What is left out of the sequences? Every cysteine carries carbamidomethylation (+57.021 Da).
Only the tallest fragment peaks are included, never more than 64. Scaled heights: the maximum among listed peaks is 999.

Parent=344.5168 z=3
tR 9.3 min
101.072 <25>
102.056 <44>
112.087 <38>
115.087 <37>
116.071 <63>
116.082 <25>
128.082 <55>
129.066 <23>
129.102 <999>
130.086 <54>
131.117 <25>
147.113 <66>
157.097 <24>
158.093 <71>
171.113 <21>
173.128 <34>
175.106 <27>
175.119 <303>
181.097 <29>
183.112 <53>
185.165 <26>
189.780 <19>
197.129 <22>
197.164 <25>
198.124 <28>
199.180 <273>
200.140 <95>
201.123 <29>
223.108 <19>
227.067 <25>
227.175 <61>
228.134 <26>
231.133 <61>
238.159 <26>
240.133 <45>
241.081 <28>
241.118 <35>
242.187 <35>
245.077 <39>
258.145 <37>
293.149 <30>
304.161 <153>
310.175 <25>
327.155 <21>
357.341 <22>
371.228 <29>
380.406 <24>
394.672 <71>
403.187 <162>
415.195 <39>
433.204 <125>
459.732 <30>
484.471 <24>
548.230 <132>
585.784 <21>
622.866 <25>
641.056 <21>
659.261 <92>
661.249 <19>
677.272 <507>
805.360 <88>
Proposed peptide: ILKEDEER (99%)
Calculated monoisotopic mass: 1030.5295 Da; Mass error: -0.9 ppm; Intensity explained: 52%; Cleavages seen: 7 of 7; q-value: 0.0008
Interpreted peaks: 175.12: y1, 304.16: y2, 433.20: y3, 548.23: y4, 677.27: y5, 805.36: y6, 403.19: y6++, 459.73: y7++, 227.18: b2, 158.09: y1-NH3, 415.20: y3-H2O, 659.26: y5-H2O, 394.67: y6-NH3++, 199.18: a2, 227.07: int(ED-H2O), 240.13: int(KE-H2O), 242.19: int(LK), 245.08: int(ED), 258.15: int(KE), 371.23: int(LKE), 102.06: immonium E, 112.09: immonium R-NH3

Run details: The peptides come from proteins digested with trypsin. Instrument: Q Exactive HF; fragmentation: HCD.